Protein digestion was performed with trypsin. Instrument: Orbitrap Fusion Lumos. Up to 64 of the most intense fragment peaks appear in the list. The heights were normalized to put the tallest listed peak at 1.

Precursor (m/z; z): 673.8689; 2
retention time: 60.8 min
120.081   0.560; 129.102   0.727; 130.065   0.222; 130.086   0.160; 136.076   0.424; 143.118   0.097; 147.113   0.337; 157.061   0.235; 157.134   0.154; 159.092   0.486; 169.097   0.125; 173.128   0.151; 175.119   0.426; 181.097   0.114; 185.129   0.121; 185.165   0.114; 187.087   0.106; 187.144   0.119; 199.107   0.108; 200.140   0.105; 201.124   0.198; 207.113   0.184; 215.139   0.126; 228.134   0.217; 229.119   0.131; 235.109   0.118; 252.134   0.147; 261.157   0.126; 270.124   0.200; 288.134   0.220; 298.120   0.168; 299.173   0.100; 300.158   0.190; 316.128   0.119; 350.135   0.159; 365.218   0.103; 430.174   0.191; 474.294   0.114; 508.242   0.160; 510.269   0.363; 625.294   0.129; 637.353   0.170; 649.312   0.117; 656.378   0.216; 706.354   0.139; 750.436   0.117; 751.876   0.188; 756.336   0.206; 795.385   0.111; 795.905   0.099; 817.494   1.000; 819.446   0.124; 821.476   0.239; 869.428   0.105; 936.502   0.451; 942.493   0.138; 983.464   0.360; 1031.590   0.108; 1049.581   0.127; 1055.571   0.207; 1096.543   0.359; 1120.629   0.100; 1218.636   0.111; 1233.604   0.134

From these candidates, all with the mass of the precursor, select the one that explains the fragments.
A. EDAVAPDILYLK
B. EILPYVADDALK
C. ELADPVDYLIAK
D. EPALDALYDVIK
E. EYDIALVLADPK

(D)
Matched b and y ion counts: 1 for A, 1 for B, 2 for C, 8 for D and 1 for E.

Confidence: 99%
Fragment assignments:
y(1)-H2O	129.10
y(8)	936.50
imm. Y	136.08
y(1)	147.11
y(7)	821.48
y(5)	637.35
y(1)-NH3	130.09
b(5)-H2O	508.24
y(9)	1049.58
y(6)	750.44
y(4)	474.29
a(2)	199.11
y(9)-H2O	1031.59
y(10)	1120.63